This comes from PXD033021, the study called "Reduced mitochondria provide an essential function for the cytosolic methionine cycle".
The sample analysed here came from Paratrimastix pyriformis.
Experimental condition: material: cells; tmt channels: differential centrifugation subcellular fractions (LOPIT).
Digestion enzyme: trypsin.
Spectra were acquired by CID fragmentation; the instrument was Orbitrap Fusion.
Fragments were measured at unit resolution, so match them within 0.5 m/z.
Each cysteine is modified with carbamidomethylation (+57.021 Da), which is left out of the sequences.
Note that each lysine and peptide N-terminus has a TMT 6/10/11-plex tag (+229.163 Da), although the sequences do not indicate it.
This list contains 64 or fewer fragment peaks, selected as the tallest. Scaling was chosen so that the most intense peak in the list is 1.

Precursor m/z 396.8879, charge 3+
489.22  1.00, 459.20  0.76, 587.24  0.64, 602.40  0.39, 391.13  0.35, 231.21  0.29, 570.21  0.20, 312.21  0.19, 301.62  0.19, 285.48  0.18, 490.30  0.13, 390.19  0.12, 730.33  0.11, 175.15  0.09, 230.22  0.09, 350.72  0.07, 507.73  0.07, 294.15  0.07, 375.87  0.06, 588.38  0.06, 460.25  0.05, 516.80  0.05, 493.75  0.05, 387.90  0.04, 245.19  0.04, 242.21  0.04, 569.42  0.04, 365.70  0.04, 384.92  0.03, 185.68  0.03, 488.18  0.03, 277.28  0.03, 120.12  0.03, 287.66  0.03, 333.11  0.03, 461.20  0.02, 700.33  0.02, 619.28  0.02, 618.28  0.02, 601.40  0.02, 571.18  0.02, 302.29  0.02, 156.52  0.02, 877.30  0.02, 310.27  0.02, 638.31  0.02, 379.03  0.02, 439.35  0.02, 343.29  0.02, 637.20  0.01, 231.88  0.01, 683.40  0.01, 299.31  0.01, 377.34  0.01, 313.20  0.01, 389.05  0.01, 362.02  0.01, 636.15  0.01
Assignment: CVLQFHR
Match confidence: 99%
Molecular formula: C50[13C]4H86N15[15N]O12S
Precursor error: -1.5 ppm
Cleavages seen: 6 of 6
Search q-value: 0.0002
Protein: Uncharacterized protein (PAPYR_3497, A0ABQ8UMQ0)
Residues: 6-12
Taxon: Paratrimastix pyriformis
Measured neutral mass: 1187.642 Da
Order not fixed by the main ion series: none
Peak identities: 175.15 (y1), 312.21 (y2), 459.20 (y3), 230.22 (y3²⁺), 587.24 (y4), 700.33 (y5), 350.72 (y5²⁺), 390.19 (b1), 489.22 (b2), 602.40 (b3), 301.62 (b3²⁺), 730.33 (b4), 365.70 (b4²⁺), 507.73 (b6²⁺), 570.21 (y4-NH3), 391.13 (precursor-H2O³⁺), 120.12 (F immonium), 460.25 (y3 iso1), 490.30 (b2 iso1), 571.18 (y4-NH3 iso1), 588.38 (y4 iso1)